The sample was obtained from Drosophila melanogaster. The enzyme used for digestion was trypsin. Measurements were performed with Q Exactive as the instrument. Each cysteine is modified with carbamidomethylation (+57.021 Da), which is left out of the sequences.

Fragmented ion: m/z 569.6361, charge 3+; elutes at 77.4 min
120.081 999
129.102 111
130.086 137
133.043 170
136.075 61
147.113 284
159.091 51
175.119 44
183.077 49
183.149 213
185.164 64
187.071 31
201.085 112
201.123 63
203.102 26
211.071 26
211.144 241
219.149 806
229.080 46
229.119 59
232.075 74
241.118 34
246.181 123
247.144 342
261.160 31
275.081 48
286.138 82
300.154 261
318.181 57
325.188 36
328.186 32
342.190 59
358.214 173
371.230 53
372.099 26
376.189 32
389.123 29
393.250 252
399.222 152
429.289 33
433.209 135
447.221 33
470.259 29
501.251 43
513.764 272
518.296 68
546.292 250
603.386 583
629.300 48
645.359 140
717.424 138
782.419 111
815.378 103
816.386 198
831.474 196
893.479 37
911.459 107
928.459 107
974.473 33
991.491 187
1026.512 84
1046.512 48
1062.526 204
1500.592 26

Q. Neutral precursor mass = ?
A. 1705.886 Da, i.e. (m/z − 1.00728) × 3.

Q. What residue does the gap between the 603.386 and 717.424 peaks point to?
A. The match is asparagine (N): gap 114.038, residue mass 114.043.

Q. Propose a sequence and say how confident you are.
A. FVADLVACNNPIFVK
Estimated probability: 0.99

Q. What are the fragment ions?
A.
120.081  Imm-F
129.102  y1-H2O
130.086  y1-NH3
133.043  Imm-C(cam)
147.113  y1
183.149  PI-CO internal
187.071  AD internal
201.123  DL-CO internal
211.144  PI internal
219.149  a2
229.119  DL internal
232.075  AC internal
246.181  y2
247.144  b2
261.160  IF internal
275.081  CN internal
286.138  VAD internal
300.154  ADL internal
318.181  b3
325.188  NPI internal
328.186  DLV internal
358.214  PIF internal
389.123  CNN internal
393.250  y3
399.222  VADL internal
433.209  b4
518.296  a5
546.292  b5
603.386  y5
645.359  b6
717.424  y6
831.474  y7
974.473  y8-NH3
991.491  y8
1062.526  y9

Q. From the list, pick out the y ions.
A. y1, y2, y3, y5, y6, y7, y8 and y9.

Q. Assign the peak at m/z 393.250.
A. For m/z 393.250, the assignment is y3: the last 3 residues (FVK), charge 1+.

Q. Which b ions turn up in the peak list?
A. b2, b3, b4, b5 and b6.